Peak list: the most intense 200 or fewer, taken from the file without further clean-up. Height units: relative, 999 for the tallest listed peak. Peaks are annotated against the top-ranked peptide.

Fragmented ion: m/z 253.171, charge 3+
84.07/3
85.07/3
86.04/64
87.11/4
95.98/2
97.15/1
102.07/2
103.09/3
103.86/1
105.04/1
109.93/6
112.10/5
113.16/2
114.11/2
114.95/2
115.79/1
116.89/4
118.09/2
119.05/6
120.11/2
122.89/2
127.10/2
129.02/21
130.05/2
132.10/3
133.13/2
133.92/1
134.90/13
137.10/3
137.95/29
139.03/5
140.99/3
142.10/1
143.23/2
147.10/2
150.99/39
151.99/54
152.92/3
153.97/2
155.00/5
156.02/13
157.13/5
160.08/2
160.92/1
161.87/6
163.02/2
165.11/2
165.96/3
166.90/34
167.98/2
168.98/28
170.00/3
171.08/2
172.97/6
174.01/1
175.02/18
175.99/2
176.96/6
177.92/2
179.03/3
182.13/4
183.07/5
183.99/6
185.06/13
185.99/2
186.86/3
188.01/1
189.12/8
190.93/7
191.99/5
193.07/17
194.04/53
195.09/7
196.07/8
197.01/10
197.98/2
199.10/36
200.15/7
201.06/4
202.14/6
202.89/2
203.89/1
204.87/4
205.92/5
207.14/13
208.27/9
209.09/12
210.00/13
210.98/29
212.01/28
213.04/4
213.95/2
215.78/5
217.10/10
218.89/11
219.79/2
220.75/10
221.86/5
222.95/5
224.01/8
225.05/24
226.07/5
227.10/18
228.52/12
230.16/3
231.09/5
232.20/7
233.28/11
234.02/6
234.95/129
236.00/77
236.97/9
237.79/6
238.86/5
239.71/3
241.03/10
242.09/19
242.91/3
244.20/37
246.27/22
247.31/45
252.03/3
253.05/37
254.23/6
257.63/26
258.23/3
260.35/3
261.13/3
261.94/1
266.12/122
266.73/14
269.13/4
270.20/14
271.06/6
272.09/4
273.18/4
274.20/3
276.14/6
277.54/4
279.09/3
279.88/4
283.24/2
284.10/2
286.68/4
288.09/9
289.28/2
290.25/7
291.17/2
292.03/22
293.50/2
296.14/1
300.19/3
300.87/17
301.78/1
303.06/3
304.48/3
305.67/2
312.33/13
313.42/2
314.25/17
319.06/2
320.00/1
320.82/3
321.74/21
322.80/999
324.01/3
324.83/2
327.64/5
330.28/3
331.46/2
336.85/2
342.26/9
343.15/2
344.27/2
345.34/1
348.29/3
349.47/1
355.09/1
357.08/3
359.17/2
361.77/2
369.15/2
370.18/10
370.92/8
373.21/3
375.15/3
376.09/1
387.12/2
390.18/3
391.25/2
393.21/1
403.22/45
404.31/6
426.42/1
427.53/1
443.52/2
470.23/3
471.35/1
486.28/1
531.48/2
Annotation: 86.04 -> imm L/I
Candidate peptides:
* ALSVVLR (medium, 70%)

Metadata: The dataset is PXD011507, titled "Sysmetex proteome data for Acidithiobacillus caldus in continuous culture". The sample was prepared from Acidithiobacillus caldus. Recorded for this sample: strain: DSM 8584; genome: GCF_000175575.2; setting: axenic continuous culture, 38 °C; medium: Mackintosh basal salt medium with 5 mM potassium tetrathionate, pH 2.0. enzyme=trypsin. Acquisition: CID on LTQ Orbitrap Elite. Low-resolution MS/MS; allow 0.5 m/z on fragment masses.